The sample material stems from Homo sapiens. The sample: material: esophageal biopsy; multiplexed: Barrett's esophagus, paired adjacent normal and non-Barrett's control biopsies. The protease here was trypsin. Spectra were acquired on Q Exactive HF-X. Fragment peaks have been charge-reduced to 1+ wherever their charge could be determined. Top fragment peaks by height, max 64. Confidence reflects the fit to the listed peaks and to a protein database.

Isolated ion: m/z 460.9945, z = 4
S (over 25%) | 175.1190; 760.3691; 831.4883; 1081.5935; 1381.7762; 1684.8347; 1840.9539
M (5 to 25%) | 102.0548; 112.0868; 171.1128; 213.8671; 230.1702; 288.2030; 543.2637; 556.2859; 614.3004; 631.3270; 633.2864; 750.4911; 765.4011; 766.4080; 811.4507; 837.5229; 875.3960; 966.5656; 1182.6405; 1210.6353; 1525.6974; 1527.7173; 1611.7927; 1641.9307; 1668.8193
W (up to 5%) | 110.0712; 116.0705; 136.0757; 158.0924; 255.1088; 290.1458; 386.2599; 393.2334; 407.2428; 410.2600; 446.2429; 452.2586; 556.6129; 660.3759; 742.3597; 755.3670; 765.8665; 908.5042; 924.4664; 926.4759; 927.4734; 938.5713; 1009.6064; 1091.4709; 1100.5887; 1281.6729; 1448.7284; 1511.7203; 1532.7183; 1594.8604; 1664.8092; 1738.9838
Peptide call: (+229.16)-YK(+229.16)SEDEANRDR
Conf.: 0.99
Modified residues: a TMT 6/10/11-plex tag on the N-terminus and a TMT 6/10/11-plex tag on K2; Chemical formula: C71[13C]8H127N21[15N]2O27; Calculated monoisotopic mass: 1839.9481 Da; Share of listed intensity explained: 53%; Backbone bonds with an ion: 10 of 10; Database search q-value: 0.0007; Protein match: Heat shock-related 70 kDa protein 2 (HSPA2, P54652); Position in protein: 528-538; Organism: Homo sapiens; Observed mass: 1839.949 Da
Marked peaks: {"175.1190": "y1", "290.1458": "y2", "446.2429": "y3", "631.3270": "y5", "760.3691": "y6", "875.3960": "y7", "1091.4709": "y9", "1448.7284": "y10", "393.2334": "b1", "750.4911": "b2", "837.5229": "b3", "966.5656": "b4", "1081.5935": "b5", "1210.6353": "b6", "1281.6729": "b7", "556.2859": "b10+++", "158.0924": "y1-NH3", "543.2637": "y4-NH3", "614.3004": "y5-NH3", "742.3597": "y6-H2O", "410.2600": "b3-H2O++", "938.5713": "a4", "1182.6405": "a6", "1840.9539": "p", "102.0548": "E immonium", "112.0868": "R-NH3 immonium", "136.0757": "Y immonium", "230.1702": "cleaved tag"}